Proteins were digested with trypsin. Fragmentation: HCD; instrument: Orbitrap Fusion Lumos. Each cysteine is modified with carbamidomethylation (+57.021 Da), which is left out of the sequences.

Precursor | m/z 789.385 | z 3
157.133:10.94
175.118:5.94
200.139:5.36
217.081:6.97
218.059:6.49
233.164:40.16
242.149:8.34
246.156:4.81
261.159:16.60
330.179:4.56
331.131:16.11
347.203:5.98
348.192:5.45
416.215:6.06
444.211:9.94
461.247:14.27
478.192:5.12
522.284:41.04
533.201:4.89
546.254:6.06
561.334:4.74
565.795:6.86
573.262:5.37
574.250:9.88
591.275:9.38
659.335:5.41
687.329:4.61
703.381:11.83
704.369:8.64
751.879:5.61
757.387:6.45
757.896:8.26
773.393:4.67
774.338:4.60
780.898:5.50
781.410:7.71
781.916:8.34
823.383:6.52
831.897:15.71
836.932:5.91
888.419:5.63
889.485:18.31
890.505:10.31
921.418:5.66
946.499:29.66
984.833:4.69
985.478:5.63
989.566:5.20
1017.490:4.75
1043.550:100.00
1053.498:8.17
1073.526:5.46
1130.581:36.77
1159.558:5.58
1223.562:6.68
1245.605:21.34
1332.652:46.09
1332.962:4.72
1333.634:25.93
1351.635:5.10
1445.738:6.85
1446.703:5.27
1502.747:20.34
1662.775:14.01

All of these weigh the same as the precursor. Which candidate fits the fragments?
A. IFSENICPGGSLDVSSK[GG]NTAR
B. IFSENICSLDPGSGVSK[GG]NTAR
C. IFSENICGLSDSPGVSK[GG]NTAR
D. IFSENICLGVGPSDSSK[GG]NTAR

It is C, IFSENICGLSDSPGVSK[GG]NTAR.

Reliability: near certain
Peak annotations: 175.118 (y1+) | 217.081 (int(SE)) | 218.059 (int(CG)) | 233.164 (a2+) | 246.156 (y2+) | 261.159 (b2+) | 330.179 (b3-H2O+) | 347.203 (y3+) | 348.192 (b3+) | 444.211 (int(SENI)) | 461.247 (y4+) | 478.192 (int(FSEN)) | 522.284 (y9++) | 565.795 (y10++) | 573.262 (b5-H2O+) | 574.250 (b5-NH3+) | 591.275 (b5+) | 687.329 (b6-NH3+) | 703.381 (y5+) | 704.369 (b6+) | 751.879 (y14++) | 773.393 (y6-NH3+) | 823.383 (y15-NH3++) | 831.897 (y15++) | 889.485 (y7+) | 921.418 (b8+) | 946.499 (y8+) | 1043.550 (y9+) | 1053.498 (y19++) | 1130.581 (y10+) | 1245.605 (y11+) | 1332.652 (y12+) | 1445.738 (y13+) | 1502.747 (y14+) | 1662.775 (y15+)